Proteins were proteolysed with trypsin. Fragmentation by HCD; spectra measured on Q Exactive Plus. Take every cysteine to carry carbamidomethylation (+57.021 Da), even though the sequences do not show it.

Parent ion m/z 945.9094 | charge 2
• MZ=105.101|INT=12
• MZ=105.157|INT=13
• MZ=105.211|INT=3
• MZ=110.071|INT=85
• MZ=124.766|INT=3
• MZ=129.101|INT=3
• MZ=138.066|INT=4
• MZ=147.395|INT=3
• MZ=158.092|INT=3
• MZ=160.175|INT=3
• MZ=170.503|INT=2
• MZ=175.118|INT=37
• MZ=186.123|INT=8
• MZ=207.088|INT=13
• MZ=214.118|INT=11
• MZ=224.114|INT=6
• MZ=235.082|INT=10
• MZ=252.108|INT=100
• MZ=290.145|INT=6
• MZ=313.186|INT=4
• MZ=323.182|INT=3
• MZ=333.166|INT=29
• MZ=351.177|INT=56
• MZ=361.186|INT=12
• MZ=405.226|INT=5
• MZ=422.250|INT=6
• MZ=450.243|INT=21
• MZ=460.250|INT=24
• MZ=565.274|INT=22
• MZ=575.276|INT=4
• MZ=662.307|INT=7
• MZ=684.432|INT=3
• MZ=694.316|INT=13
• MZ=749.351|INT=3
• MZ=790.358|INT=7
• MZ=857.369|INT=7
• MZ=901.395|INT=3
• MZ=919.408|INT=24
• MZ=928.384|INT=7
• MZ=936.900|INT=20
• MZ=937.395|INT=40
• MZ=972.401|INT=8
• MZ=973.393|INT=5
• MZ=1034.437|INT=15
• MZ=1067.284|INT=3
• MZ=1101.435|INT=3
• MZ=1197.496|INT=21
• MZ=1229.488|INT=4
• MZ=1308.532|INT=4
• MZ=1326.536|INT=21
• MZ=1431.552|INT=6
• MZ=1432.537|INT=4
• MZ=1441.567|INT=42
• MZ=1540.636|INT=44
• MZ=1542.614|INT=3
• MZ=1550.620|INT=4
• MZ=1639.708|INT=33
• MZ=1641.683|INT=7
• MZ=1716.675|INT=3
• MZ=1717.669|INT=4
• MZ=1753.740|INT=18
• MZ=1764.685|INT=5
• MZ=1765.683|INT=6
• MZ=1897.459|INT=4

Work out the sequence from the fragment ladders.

The precursor ion (m/z 945.9094, charge 2+) has a neutral mass of 1889.804 Da.

Reading the y ions from the C-terminus, with water plus a proton (19.018) as the start:
y1 175.118: +156.100 = R
y2 290.145: +115.027 = D
y3 361.186: +71.041 = A
y4 460.250: +99.064 = V
y5 575.276: +115.026 = D
y6 662.307: +87.031 = S
y7 790.358: +128.051 = Q
y8 919.408: +129.050 = E
y9 1034.437: +115.029 = D
y10 1197.496: +163.059 = Y
y11 1326.536: +129.040 = E
y12 1441.567: +115.031 = D
y13 1540.636: +99.069 = V
y14 1639.708: +99.072 = V
y15 1753.740: +114.032 = N
The last y ion falls 137.07 short of MH+, which corresponds to H

Take a proton (1.007) as the start and read the b series from the N-terminus:
b2 252.108: +251.101 = perhaps H + N (order unknown)
b3 351.177: +99.069 = V
b4 450.243: +99.066 = V
b5 565.274: +115.031 = D
b6 694.316: +129.042 = E
b7 857.369: +163.053 = Y
b8 972.401: +115.032 = D
b9 1101.435: +129.034 = E
b10 1229.488: +128.053 = Q
b12 1431.552: +202.064 = perhaps A + M, or D + S (order unknown)
b? 1716.675: +285.123 = an open gap
MH+ less water exceeds the last b ion by 156.13, corresponding to R

The assignment is HNVVDEYDEQSDVADR, and calculation gives its mass as 1889.803 Da.

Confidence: firm, 99%
Identified fragments:
110.07	imm(H)
158.09	y1-NH3
175.12	y1
186.12	int(NV-CO)
214.12	int(NV)
224.11	a2
235.08	b2-NH3
252.11	b2
290.15	y2
313.19	int(NVV)
323.18	a3
333.17	b3-H2O
351.18	b3
361.19	y3
422.25	a4
450.24	b4
460.25	y4
565.27	b5
575.28	y5
662.31	y6
694.32	b6
790.36	y7
857.37	b7
901.40	y8-H2O
919.41	y8
936.90	precursor-H2O++
937.40	precursor-NH3++
972.40	b8
1034.44	y9
1101.44	b9
1197.50	y10
1229.49	b10
1308.53	y11-H2O
1326.54	y11
1431.55	b12
1441.57	y12
1540.64	y13
1639.71	y14
1716.68	b15
1717.67	b15 isotope
1753.74	y15